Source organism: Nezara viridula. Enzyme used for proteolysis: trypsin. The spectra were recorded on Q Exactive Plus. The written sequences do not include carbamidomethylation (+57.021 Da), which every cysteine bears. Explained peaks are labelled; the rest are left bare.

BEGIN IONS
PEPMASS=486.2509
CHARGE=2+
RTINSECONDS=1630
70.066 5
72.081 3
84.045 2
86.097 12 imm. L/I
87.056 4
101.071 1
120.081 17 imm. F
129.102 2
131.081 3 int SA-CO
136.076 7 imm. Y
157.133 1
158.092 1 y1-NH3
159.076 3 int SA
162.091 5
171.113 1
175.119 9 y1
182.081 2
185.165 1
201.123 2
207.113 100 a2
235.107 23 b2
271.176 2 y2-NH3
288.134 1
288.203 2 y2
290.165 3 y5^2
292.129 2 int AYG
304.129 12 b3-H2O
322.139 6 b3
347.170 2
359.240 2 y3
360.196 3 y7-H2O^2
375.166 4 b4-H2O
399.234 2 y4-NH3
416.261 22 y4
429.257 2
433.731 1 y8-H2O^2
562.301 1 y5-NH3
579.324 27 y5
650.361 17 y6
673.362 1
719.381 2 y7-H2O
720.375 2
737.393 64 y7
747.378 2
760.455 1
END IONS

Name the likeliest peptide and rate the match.
SFSAYGALR (prob. 0.99)